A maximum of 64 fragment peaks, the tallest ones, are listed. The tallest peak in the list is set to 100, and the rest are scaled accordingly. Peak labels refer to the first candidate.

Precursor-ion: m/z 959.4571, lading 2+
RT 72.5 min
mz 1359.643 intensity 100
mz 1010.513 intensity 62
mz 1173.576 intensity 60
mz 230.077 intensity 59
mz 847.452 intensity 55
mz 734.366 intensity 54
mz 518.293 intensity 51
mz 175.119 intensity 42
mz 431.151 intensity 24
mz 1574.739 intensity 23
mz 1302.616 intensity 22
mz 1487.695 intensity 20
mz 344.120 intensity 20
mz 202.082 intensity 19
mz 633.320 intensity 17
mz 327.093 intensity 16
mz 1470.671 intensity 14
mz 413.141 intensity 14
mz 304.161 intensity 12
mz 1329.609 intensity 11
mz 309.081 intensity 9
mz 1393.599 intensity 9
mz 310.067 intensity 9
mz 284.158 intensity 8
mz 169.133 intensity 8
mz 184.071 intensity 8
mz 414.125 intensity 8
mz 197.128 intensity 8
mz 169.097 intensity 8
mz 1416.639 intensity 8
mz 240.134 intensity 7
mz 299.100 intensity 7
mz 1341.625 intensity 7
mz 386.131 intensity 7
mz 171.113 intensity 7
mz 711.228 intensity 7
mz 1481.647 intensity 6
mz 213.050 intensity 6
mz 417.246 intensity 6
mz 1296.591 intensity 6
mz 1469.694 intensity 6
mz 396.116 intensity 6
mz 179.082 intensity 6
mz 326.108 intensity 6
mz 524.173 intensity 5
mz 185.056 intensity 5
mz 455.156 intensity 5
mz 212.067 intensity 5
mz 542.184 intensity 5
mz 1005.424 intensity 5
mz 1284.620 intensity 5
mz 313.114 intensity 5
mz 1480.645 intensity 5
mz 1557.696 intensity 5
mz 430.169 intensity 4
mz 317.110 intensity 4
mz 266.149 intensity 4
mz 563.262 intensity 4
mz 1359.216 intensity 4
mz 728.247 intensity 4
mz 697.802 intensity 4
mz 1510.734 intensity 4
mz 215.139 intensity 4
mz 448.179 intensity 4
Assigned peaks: 171.113: b2 | 175.119: y1 | 563.262: y4 | 1329.609: y11-CH4SO | 1393.599: y11 | 1416.639: y12-CH4SO | 1480.645: y12 | 1481.647: y12 13C
Match: VAAPVSPNLEM[Oxidation]TEIC[Carbamidomethyl]DR [probable, 90%]
Modified residues: oxidation on M11 and carbamidomethylation on C15
Chemical formula: C79H132N22O29S2
Error: +1.3 ppm
Bonds covered: 5 of 16
Taxon: Cupriavidus metallidurans
Observed mass: 1916.900 Da
Order not fixed by the main ion series: V1-A2, A3-V5, P7-E13, I14-D16
Probably co-isolated: NDNSQGEYYLTDTIER/2 at m/z 959.43, with 230.077: b2 | 304.161: y2 | 344.120: b3 | 417.246: y3 | 431.151: b4 | 518.293: y4 | 633.320: y5 | 734.366: y6 | 847.452: y7 | 1010.513: y8 | 1173.576: y9 | 1302.616: y10 | 1359.643: y11 | 1487.695: y12 | 1574.739: y13

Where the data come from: Organism of origin: Cupriavidus metallidurans CH34. Experimental condition: medium: Tris-buffered mineral salt medium with sodium gluconate. The proteins were cleaved with trypsin. Setup: Orbitrap Exploris 480, HCD.